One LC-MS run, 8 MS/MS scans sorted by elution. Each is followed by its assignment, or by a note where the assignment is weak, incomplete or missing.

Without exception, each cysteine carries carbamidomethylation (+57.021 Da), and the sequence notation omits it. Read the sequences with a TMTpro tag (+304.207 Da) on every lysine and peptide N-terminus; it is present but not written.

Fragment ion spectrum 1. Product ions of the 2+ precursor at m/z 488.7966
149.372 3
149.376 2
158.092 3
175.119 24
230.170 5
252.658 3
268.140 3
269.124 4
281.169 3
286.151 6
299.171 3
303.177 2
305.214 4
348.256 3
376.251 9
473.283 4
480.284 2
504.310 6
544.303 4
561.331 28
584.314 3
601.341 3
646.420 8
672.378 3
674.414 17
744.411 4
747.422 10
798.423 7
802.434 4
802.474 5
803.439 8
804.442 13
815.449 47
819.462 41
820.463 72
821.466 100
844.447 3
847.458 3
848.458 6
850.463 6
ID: GAAGLQR
Certainty: very weak, 25%
Close rivals: AGAGLQR, very weak, 20%; something else, weak, 55%
Two adjacent residues could be the other way round.
What each peak is, assuming the first:
- y1, 175.119
- y2, 303.177
- y4, 473.283
- b3, 504.310
- b4, 561.331
- b5, 674.414
- b6, 802.474
- y1-NH3, 158.092
- y2-NH3, 286.151
- a5, 646.420
- precursor-NH3++, 480.284
- int. GLQ, 299.171
- cleaved tag, 305.214

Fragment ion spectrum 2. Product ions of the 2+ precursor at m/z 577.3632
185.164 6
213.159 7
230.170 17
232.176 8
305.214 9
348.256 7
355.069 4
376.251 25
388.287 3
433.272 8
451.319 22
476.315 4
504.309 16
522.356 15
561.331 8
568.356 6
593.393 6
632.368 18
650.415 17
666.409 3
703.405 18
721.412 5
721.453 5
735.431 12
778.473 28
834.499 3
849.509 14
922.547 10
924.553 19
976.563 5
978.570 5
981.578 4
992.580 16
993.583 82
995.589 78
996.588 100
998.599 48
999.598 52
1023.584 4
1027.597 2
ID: none found

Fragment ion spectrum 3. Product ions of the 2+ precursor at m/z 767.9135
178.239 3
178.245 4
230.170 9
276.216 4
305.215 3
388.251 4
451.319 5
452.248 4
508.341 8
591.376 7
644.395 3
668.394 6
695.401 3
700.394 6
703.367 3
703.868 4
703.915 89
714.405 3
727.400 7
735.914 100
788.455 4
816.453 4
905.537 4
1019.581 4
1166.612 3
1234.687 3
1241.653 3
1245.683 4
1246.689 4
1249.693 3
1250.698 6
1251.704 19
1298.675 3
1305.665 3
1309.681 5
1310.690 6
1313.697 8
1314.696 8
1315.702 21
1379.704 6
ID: unassigned

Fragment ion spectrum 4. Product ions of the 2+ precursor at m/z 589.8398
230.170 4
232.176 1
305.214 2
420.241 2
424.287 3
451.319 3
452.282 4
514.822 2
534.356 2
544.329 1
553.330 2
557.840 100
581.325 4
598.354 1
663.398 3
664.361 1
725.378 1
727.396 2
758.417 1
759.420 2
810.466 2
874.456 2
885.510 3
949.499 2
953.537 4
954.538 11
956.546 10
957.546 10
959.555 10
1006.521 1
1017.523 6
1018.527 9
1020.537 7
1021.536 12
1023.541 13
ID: no confident match

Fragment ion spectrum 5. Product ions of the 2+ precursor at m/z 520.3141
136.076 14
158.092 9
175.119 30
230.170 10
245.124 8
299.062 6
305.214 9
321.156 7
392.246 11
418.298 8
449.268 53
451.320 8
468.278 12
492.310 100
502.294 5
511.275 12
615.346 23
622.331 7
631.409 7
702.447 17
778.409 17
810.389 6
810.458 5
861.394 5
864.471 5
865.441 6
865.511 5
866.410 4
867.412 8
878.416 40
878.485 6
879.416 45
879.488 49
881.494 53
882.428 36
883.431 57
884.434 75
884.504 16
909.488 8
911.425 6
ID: no peptide assigned

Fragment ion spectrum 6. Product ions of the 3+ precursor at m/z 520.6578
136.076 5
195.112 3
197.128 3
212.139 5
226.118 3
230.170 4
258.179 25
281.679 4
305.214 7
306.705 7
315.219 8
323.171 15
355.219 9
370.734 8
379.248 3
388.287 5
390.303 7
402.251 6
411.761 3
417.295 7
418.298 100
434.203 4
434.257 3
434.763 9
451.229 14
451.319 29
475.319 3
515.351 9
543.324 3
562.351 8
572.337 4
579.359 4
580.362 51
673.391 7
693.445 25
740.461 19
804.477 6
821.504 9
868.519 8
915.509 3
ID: unassigned

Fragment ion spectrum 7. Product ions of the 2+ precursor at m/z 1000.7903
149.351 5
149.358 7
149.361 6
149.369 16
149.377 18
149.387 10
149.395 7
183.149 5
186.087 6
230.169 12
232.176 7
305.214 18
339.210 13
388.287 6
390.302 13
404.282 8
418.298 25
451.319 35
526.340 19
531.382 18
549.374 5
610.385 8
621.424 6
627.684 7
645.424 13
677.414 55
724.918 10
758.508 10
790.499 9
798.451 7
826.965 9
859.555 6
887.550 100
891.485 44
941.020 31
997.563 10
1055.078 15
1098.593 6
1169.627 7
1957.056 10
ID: none found

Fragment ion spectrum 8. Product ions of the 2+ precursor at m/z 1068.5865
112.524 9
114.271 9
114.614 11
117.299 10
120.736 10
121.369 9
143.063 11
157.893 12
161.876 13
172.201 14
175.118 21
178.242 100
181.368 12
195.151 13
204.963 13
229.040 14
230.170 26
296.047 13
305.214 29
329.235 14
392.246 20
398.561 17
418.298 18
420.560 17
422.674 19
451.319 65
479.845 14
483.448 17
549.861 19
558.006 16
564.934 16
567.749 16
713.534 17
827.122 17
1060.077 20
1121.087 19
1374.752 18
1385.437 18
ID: no reliable match

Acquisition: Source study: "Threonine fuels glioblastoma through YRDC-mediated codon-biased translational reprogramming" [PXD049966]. Source species: Homo sapiens. The sample: strain: GSC456; material: glioblastoma stem cells; health: glioblastoma; fraction: 04. Protein digestion was performed with trypsin. Mass spectrometer Orbitrap Fusion Lumos, fragmentation HCD.